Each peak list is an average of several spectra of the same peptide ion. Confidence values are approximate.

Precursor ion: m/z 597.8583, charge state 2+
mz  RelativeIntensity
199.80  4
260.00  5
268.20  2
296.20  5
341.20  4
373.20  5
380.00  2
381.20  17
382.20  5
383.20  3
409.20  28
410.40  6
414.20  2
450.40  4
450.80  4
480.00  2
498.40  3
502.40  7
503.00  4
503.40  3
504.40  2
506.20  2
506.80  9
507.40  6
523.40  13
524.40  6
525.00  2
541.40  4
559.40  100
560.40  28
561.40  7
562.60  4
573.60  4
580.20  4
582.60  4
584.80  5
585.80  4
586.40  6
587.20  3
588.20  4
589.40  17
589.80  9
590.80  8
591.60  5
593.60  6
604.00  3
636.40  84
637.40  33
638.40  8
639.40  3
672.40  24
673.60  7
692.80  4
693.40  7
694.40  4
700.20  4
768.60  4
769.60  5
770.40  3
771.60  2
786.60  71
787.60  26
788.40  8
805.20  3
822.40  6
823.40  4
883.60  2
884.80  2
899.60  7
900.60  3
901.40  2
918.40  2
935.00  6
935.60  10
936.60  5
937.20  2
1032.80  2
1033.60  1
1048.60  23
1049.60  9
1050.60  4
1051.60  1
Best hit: Q(pyro)ALINIGEILK
Chance of being right: 99%
PTMs: cyclisation to pyroglutamate on Q1; Calculated monoisotopic mass: 1193.7020 Da; Intensity explained: 72%; Order not shown by the fragments: Q1-A2
Interpreted peaks: 559.40 (y5), 636.40 (b6), 786.60 (y7), 637.40 (b6 M+1), 560.40 (y5 M+1), 409.20 (b4), 787.60 (y7 M+1), 672.40 (y6), 1048.60 (b10), 381.20 (a4), 523.40 (b5), 935.60 (b9), 1049.60 (b10 M+1), 589.80 (prec-NH3 2+), 506.80 (y9 2+), 673.60 (y6 M+1), 693.40 (b7), 899.60 (y8), 502.40 (y4), 410.40 (b4 M+1), 822.40 (b8), 524.40 (b5 M+1), 936.60 (b9 M+1), 296.20 (b3), 541.40 (y5-H2O), 823.40 (b8 M+1), 768.60 (y7-H2O), 900.60 (y8 M+1), 268.20 (a3)

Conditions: Sample origin: Danio rerio. Fragmentation technique: CID. Fragment tolerance: 0.5 m/z.